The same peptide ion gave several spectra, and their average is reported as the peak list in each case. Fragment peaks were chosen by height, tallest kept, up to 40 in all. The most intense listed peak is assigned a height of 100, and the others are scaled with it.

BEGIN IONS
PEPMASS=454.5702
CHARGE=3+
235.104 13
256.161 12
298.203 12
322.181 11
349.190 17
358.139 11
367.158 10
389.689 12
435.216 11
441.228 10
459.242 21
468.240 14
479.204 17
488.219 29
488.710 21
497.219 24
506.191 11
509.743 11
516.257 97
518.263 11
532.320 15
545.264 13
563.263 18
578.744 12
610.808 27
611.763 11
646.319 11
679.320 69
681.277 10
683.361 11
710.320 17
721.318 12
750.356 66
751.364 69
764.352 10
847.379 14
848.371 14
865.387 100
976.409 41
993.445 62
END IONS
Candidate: AALLQDAYGHFR [0.99]
Modified residues: none
Chemical formula: C62H92N18O17
Calculated mass: 1360.6888 Da
Bond coverage: 8 of 11
Order not fixed by the main ion series: A1-L3, F11-R12
Peak identities: y2+ +FR 322.181; y3+ +H 459.242; y4+ +G 516.257; y5+ +Y 679.320; y6+ +A 750.356; y7+ +D 865.387; y8+ +Q 993.445; y8++ 497.219; b3+ +AAL 256.161; b7+ 683.361; y3-H2O+ 441.228; y7-H2O+ 847.379; y8-NH3+ 976.409; y8-H2O++ 488.219; y8-NH3++ 488.710; int(AY) 235.104; int(ALL) 298.203; int(YGH) 358.139; y7-H2O+ isotope 848.371

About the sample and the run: The sample originates from Zea mays. Peptide fragmentation: CID.